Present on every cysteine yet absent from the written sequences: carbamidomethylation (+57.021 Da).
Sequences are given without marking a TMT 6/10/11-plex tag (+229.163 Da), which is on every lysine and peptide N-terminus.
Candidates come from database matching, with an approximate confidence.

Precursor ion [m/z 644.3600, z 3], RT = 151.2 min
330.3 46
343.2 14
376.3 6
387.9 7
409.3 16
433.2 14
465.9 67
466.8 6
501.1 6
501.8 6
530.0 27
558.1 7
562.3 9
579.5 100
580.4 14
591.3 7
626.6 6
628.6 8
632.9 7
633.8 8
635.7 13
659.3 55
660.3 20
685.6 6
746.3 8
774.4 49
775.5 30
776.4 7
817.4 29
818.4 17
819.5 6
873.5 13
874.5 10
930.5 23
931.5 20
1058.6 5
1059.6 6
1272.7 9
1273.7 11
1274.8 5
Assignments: {"376.3": "y1", "433.2": "y2", "562.3": "y3", "659.3": "y4", "330.3": "y4(2+)", "774.4": "y5", "387.9": "y5(2+)", "873.5": "y6", "558.1": "y8(2+)", "746.3": "b5", "817.4": "b6", "409.3": "b6(2+)", "930.5": "b7", "465.9": "b7(2+)", "1058.6": "b8", "530.0": "b8(2+)", "579.5": "b9(2+)", "1272.7": "b10", "660.3": "y4 13C", "775.5": "y5 13C", "818.4": "b6 13C", "874.5": "y6 13C"}
Possible peptides:
1. MSNALAIQVDPEGK, 99%
Modified residues: only the fixed ones
Molecular formula: C78[13C]8H145N19[15N]2O26S
Calculated monoisotopic mass: 1930.0599 Da
Precursor error: -0.9 ppm
Backbone bonds with an ion: 9 of 13
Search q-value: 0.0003
Species: Mus musculus
Precursor neutral mass: 1930.058 Da

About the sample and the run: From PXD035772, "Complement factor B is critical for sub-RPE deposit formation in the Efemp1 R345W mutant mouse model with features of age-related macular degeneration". The sample was prepared from Mus musculus. Proteins were digested with trypsin. The measurements used Orbitrap Fusion Lumos as the mass spectrometer and CID for fragmentation. MS2 resolution: low (0.5 m/z tolerance).